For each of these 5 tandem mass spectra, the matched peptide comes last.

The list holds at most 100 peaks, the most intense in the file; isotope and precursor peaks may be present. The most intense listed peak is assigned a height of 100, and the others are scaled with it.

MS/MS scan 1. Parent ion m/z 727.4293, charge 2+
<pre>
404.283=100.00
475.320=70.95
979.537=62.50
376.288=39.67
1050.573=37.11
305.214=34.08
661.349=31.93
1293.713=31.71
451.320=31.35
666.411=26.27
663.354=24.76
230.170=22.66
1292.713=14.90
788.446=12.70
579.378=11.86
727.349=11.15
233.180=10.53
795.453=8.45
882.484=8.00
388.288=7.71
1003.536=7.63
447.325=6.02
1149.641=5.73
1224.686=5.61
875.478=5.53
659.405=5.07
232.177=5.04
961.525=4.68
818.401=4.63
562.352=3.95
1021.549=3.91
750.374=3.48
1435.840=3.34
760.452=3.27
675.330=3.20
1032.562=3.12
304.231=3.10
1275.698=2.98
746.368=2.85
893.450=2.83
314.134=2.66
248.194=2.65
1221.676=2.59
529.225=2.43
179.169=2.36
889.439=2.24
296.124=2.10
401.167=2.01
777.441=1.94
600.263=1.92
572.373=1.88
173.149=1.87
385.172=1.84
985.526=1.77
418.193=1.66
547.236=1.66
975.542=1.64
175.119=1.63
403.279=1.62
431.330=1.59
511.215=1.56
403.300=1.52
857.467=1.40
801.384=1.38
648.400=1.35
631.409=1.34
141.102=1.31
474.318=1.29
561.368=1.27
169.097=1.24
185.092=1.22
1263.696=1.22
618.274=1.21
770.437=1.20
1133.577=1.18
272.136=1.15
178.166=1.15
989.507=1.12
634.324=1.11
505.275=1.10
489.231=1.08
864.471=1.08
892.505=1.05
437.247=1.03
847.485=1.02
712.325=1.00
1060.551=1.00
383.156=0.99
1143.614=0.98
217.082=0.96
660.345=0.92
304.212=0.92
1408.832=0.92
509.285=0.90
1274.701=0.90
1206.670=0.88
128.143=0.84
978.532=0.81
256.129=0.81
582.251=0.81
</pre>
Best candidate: (tmtpro)-VAPSESQK(tmtpro) (0.99)
PTMs: a TMTpro tag on the N-terminus and a TMTpro tag on K8; From protein: Ectonucleotide pyrophosphatase/phosphodiesterase family member 3 (Enpp3, Q6DYE8); Position in protein: 671-678; Organism: Mus musculus
Assigned peaks:
m/z 404.283: b(1)+
m/z 475.320: b(2)+
m/z 979.537: y(6)+
m/z 376.288: a(1)+
m/z 1050.573: y(7)+
m/z 305.214: cleaved tag
m/z 451.320: y(1)+
m/z 666.411: y(3)+
m/z 788.446: b(5)+
m/z 579.378: y(2)+
m/z 795.453: y(4)+
m/z 882.484: y(5)+
m/z 1003.536: b(7)+
m/z 447.325: a(2)+
m/z 875.478: b(6)+
m/z 659.405: b(4)+
m/z 961.525: y(6)-H2O+
m/z 562.352: y(2)-NH3+
m/z 760.452: a(5)+
m/z 1032.562: y(7)-H2O+
m/z 314.134: int(PSE)
m/z 529.225: int(PSESQ)
m/z 296.124: int(PSE-H2O)
m/z 401.167: int(PSES)
m/z 777.441: y(4)-H2O+
m/z 572.373: b(3)+
m/z 385.172: int(APSE)
m/z 985.526: b(7)-H2O+
m/z 975.542: a(7)+
m/z 857.467: b(6)-H2O+
m/z 648.400: y(3)-H2O+
m/z 631.409: a(4)+
m/z 141.102: int(AP-CO)
m/z 561.368: y(2)-H2O+
m/z 169.097: int(AP)
m/z 185.092: int(PS)
m/z 770.437: b(5)-H2O+
m/z 864.471: y(5)-H2O+
m/z 847.485: a(6)+
m/z 217.082: int(SE)
m/z 128.143: tag reporter
m/z 256.129: int(APS)

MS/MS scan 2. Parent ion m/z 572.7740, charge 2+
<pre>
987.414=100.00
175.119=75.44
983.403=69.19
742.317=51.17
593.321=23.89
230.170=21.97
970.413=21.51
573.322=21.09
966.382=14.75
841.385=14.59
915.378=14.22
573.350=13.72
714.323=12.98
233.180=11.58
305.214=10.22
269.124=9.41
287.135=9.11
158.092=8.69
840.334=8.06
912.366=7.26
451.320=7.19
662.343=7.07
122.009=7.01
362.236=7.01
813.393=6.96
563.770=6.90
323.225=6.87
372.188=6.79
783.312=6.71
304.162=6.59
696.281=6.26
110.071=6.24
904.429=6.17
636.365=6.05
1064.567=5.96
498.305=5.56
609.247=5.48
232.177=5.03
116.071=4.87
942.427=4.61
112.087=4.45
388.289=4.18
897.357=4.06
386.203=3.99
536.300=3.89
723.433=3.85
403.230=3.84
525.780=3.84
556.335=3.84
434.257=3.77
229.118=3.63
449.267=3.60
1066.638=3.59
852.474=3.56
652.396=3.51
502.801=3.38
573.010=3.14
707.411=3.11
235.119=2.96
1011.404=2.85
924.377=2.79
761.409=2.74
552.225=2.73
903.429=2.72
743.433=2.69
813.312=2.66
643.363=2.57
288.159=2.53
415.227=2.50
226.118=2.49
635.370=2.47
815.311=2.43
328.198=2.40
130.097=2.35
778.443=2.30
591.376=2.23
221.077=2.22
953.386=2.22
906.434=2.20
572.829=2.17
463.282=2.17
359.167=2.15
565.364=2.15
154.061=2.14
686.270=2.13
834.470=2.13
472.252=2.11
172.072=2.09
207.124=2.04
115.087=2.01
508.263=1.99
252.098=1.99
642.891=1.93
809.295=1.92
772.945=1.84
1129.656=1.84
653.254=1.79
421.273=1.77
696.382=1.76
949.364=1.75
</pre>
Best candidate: [+304.2071]-GSSGC[+45.9877]VER (0.90)
From protein: Glutamine--tRNA ligase (Qars1, Q8BML9); Position in protein: 653-660; Organism: Mus musculus
Assigned peaks:
m/z 175.119: y(1)+
m/z 742.317: b(5)+
m/z 593.321: b(4)+
m/z 841.385: b(6)+
m/z 714.323: a(5)+
m/z 305.214: cleaved tag
m/z 287.135: y(2)-NH3+
m/z 158.092: y(1)-NH3+
m/z 362.236: b(1)+
m/z 813.393: a(6)+
m/z 563.770: precursor-H2O++
m/z 783.312: y(7)+
m/z 304.162: y(2)+
m/z 696.281: y(6)+
m/z 609.247: y(5)+
m/z 112.087: Imm-R-NH3
m/z 386.203: y(3)-NH3+
m/z 536.300: b(3)+
m/z 403.230: y(3)+
m/z 449.267: b(2)+
m/z 552.225: y(4)+
m/z 421.273: a(2)+

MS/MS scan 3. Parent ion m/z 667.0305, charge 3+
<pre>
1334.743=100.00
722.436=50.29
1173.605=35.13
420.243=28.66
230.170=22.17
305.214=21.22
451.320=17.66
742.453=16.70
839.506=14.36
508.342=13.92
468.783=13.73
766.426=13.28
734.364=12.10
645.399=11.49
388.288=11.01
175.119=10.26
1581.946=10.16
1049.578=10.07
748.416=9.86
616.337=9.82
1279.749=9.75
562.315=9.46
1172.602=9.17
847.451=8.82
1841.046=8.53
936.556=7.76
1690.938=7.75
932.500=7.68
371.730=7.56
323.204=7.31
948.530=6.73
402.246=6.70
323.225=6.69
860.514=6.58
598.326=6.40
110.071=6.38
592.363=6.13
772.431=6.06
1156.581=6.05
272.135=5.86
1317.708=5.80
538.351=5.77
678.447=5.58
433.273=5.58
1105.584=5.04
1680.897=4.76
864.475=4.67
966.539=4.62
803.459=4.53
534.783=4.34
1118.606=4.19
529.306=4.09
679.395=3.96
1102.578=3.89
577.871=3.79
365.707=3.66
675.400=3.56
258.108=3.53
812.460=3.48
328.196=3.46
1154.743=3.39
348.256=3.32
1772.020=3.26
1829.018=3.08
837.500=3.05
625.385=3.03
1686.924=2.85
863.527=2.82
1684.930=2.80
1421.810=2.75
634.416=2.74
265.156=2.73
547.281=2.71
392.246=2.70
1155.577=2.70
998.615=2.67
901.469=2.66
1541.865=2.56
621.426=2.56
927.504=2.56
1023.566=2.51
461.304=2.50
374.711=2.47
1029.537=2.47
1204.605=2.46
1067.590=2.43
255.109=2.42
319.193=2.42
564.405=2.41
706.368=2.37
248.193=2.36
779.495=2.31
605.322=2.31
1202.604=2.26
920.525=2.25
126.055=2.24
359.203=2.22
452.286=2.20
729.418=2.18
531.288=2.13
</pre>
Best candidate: (tmtpro)-SHSITNM(ox)ETGGLK(tmtpro) (0.90)
PTMs: a TMTpro tag on the N-terminus, oxidation on M7 and a TMTpro tag on K13; From protein: Erbin (Erbin, Q80TH2); Position in protein: 867-879; Organism: Mus musculus
Assigned peaks:
m/z 305.214: cleaved tag
m/z 451.320: y(1)+
m/z 616.337: b(3)+
m/z 598.326: b(3)-H2O+
m/z 110.071: Imm-H
m/z 678.447: y(4)+
m/z 529.306: b(2)+
m/z 812.460: b(5)-H2O+
m/z 265.156: b(2)++
m/z 392.246: b(1)+
m/z 621.426: y(3)+
m/z 564.405: y(2)+
m/z 779.495: y(5)+
m/z 729.418: b(4)+

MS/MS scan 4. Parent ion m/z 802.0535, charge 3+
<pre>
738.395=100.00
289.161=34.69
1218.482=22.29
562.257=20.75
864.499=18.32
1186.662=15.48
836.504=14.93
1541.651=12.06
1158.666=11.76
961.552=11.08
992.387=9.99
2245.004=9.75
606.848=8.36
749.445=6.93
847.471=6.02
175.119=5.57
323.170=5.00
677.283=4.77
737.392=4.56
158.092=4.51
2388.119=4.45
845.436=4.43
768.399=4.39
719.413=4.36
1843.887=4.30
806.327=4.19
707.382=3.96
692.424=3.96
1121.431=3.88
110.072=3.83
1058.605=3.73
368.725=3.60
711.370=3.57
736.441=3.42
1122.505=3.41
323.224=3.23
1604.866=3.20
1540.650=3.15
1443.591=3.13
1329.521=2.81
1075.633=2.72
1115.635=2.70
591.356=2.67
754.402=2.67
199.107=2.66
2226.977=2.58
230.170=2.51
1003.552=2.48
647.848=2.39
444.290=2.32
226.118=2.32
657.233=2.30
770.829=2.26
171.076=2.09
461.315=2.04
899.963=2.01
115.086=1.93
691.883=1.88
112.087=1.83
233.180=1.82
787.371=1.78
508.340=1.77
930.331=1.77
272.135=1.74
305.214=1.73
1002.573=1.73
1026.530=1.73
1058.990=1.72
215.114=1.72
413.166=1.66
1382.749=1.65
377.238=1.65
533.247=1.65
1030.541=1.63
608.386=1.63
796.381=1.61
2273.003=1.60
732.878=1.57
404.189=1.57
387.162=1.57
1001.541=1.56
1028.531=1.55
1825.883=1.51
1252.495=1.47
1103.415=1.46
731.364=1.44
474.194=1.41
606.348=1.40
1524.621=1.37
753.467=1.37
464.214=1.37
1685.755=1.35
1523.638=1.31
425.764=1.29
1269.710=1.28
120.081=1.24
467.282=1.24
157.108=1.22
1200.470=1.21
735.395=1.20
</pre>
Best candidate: (tmtpro)-RFQQPPQPEGEEDASDGGR (0.99)
PTMs: a TMTpro tag on the N-terminus; From protein: RNA cytosine C(5)-methyltransferase NSUN2 (Nsun2, Q1HFZ0); Position in protein: 9-27; Organism: Mus musculus
Assigned peaks:
m/z 289.161: y(3)+
m/z 1218.482: y(12)+
m/z 562.257: y(6)+
m/z 864.499: b(4)+
m/z 1186.662: b(7)+
m/z 836.504: a(4)+
m/z 1158.666: a(7)+
m/z 961.552: b(5)+
m/z 992.387: y(10)+
m/z 847.471: b(4)-NH3+
m/z 175.119: y(1)+
m/z 323.170: int(QPP)
m/z 677.283: y(7)+
m/z 158.092: y(1)-NH3+
m/z 719.413: b(3)-NH3+
m/z 806.327: y(8)+
m/z 1121.431: y(11)+
m/z 1058.605: b(6)+
m/z 368.725: b(3)++
m/z 736.441: b(3)+
m/z 1540.650: y(15)+
m/z 1443.591: y(14)+
m/z 1329.521: y(13)-NH3+
m/z 591.356: b(2)-NH3+
m/z 226.118: int(QP)
m/z 657.233: int(PEGEED)
m/z 770.829: y(15)++
m/z 461.315: b(1)+
m/z 112.087: Imm-R-NH3
m/z 272.135: y(3)-NH3+
m/z 305.214: cleaved tag
m/z 215.114: y(2)-NH3+
m/z 413.166: int(PEGE)
m/z 608.386: b(2)+
m/z 796.381: precursor-NH3+++
m/z 404.189: y(4)+
m/z 387.162: y(4)-NH3+
m/z 1103.415: y(11)-H2O+
m/z 474.194: y(5)-NH3+
m/z 120.081: Imm-F
m/z 157.108: y(1)-H2O+
m/z 1200.470: y(12)-H2O+
m/z 735.395: b(10)++

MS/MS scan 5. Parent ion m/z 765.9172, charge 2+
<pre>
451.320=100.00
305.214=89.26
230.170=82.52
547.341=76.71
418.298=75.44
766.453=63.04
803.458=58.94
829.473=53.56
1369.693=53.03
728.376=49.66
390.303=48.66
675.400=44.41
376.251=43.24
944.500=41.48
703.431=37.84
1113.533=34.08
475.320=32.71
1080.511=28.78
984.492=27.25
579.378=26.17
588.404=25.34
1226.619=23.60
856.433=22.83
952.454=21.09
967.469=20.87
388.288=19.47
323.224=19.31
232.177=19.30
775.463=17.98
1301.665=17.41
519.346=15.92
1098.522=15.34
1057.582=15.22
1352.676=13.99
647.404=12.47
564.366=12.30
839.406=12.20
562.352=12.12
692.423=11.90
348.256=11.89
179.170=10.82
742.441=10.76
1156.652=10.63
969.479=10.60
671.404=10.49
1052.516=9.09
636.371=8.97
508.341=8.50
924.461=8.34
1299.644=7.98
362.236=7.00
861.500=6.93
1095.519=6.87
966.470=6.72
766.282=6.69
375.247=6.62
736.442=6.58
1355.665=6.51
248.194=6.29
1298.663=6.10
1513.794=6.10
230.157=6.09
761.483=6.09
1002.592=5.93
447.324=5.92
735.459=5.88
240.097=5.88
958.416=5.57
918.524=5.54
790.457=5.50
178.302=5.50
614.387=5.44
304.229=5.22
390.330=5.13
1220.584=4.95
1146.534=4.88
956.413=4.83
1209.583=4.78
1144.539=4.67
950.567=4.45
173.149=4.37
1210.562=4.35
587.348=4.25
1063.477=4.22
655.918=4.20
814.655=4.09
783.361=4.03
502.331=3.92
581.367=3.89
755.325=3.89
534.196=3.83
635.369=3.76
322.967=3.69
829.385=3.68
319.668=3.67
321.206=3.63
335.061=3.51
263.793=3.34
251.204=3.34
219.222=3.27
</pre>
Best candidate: [+304.2071]-LEQQC[+45.9877]QK[+304.2071] (0.90)
From protein: Exocyst complex component 5 (Exoc5, Q3TPX4); Position in protein: 67-73; Organism: Mus musculus
Assigned peaks:
m/z 451.320: y(1)+
m/z 305.214: cleaved tag
m/z 547.341: b(2)+
m/z 418.298: b(1)+
m/z 803.458: b(4)+
m/z 728.376: y(3)+
m/z 390.303: a(1)+
m/z 675.400: b(3)+
m/z 1113.533: y(6)+
m/z 1080.511: b(6)+
m/z 984.492: y(5)+
m/z 579.378: y(2)+
m/z 856.433: y(4)+
m/z 952.454: b(5)+
m/z 967.469: y(5)-NH3+
m/z 775.463: a(4)+
m/z 519.346: a(2)+
m/z 647.404: a(3)+
m/z 839.406: y(4)-NH3+
m/z 562.352: y(2)-NH3+
m/z 1052.516: a(6)+
m/z 924.461: a(5)+
m/z 1095.519: y(6)-H2O+
m/z 1063.477: b(6)-NH3+

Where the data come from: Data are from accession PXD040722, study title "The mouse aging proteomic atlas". Species: Mus musculus. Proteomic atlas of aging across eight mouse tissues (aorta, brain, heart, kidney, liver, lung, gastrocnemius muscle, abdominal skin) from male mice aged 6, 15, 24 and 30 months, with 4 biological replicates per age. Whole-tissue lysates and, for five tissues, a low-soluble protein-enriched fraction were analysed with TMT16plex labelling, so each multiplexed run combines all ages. Digest: trypsin. MS/MS acquired on Orbitrap Fusion Lumos.